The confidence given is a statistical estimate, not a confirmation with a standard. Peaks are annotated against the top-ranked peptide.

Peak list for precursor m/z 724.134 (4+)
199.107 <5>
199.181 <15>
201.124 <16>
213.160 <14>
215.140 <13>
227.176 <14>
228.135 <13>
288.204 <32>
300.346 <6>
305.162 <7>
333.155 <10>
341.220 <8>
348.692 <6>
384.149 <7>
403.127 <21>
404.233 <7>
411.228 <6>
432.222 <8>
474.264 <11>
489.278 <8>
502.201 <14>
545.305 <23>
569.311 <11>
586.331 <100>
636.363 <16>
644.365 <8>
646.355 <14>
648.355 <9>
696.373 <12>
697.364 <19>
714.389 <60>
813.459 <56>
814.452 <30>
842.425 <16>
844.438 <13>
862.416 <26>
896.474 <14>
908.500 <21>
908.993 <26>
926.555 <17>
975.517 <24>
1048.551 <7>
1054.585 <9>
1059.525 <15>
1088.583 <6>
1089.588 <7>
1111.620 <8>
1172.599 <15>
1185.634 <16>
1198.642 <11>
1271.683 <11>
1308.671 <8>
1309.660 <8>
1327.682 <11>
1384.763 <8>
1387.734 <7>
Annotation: y2 +LR (288.204) | y4 +AD (474.264) | y5 +A (545.305) | y6 +T (646.355) | y8 +ES (862.416) | y9 +L (975.517) | y10 +I (1088.583) | y11 +P (1185.634) | b2 +IL (227.176) | b7 (636.363) | b13 (1308.671) | y16-17^2+ (842.425) | a2 (199.181) | y10 isotope (1089.588)
Peptide matches:
  ILSPPAGLLSDEDVVDSPILESTAADLR	fairly confident, 90%
Chemical formula: C126H209N31O46
Calculated monoisotopic mass: 2892.4968 Da
Matched intensity: 25%
Source protein: Kinesin-like protein KIF20A (Kif20a, P97329)
Protein positions: 5-32
Order not shown by the fragments: S3-G7, L8-D13, V14-S17, E21-S22, A25-D26, L27-R28

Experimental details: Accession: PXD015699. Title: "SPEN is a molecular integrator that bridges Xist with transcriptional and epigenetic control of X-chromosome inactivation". Sample: Mus musculus. The protease here was trypsin. Instrument: Q Exactive HF-X; fragmentation: HCD.